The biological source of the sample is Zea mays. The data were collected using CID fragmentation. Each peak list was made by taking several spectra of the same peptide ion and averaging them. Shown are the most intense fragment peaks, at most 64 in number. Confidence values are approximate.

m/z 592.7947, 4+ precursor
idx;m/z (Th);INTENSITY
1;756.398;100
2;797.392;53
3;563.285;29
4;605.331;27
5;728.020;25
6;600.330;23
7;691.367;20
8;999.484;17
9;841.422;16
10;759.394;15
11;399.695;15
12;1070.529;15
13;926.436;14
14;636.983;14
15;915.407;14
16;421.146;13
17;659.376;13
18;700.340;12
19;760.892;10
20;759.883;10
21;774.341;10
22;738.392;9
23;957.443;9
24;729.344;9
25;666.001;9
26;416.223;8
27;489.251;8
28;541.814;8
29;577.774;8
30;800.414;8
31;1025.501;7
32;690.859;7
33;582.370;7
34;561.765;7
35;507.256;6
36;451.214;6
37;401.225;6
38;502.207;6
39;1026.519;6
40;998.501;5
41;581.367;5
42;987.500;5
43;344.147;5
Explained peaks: y5 (563.285), y6 +H (700.340), y7 +P (797.392), y8 +E (926.436), y9 +V (1025.501), y10++ +E (577.774), y12++ +II (690.859), y13++ +H (759.394), y16+++ +IDY (636.983), y17++ +S (998.501), y17+++ (666.001), y19+++ +AD (728.020), y13++ iso1 (759.883), y9 iso1 (1026.519)
Best candidate: SVADSIDYHIIEVEPHYAGPR
Confidence: confident, 99%
Modified residues: none
Molecular formula: C106H158N28O34
Share of listed intensity explained: 35%
Bonds covered: 11 of 20
Order not shown by the fragments: S1-V2, A3-D4, I6-Y8, Y17-R21